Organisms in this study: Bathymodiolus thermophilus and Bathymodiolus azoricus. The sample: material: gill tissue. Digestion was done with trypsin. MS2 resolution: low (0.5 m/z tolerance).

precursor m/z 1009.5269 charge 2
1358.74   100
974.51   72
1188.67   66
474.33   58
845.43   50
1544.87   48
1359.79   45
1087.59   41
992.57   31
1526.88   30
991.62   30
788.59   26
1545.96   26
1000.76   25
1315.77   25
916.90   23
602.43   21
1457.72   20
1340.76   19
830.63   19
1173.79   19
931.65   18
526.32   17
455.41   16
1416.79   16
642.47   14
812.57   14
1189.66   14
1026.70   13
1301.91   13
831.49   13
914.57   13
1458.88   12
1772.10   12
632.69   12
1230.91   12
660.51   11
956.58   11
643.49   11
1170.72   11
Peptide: QFLTAVGLTLEGGEQPETK
Match confidence: 0.99
Modified residues: none; Theoretical neutral mass: 2017.0368 Da; Precursor error: +1.2 ppm; Intensity explained: 82%; Observed mass: 2017.039 Da; Residues the ladder does not order: Q1-A5, G13-E14, P16-K19
Peak identities:
474.33  y4
602.43  y5
788.59  y7
845.43  y8
974.51  y9
1087.59  y10
1188.67  y11
1301.91  y12
1358.74  y13
1457.72  y14
660.51  b6
830.63  b8
931.65  b9
1173.79  b11
1416.79  b14
1544.87  b15
956.58  y9-H2O
1170.72  y11-H2O
1340.76  y13-H2O
642.47  b6-H2O
812.57  b8-H2O
914.57  b9-NH3
1026.70  b10-H2O
1526.88  b15-H2O
1000.76  precursor-H2O^2
831.49  b8+i
1189.66  y11+i
1359.79  y13+i
1458.88  y14+i
1545.96  b15+i